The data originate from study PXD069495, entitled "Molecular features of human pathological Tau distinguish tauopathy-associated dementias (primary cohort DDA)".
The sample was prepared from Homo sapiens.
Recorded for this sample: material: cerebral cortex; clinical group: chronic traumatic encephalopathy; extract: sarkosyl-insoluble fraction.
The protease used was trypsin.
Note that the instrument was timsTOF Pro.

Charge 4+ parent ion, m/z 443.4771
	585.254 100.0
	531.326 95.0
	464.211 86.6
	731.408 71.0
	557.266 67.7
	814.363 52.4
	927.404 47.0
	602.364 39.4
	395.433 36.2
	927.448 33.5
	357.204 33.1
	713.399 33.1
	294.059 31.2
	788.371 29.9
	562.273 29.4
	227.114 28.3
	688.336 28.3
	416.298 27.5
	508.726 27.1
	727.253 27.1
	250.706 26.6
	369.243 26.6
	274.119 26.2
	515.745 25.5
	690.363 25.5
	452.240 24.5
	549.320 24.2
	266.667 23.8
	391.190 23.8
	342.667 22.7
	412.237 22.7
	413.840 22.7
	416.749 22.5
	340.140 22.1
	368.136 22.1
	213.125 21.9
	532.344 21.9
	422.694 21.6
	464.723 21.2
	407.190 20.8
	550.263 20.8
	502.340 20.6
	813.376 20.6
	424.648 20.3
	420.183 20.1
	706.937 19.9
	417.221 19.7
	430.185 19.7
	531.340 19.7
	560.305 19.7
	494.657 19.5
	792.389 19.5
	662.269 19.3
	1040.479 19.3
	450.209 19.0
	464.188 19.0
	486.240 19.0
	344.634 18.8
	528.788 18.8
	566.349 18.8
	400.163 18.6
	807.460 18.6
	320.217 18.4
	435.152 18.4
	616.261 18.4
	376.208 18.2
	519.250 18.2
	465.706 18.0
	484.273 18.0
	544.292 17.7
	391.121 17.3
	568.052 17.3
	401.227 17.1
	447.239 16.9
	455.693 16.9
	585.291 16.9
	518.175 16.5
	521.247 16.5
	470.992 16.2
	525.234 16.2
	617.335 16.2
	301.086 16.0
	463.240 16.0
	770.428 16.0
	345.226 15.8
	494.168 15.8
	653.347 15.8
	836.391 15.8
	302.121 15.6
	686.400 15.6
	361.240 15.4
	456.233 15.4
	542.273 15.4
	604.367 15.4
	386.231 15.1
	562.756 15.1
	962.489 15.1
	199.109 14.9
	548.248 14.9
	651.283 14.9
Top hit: [-18.0106]-EHQAHVENLEADIKR
Match confidence: more likely than not
Marked peaks:
ion	m/z
b(6)++	342.667
y(6)-H2O++	357.204
b(7)++	407.190
y(3)	416.298
b(4)-H2O	430.185
b(8)-NH3++	455.693
b(8)++	464.211
y(4)	531.326
y(9)++	544.292
b(5)	585.254
y(5)	602.364
y(11)-H2O++	653.347
y(6)-H2O	713.399
y(6)	731.408
b(7)	813.376
b(8)	927.404
b(9)	1040.479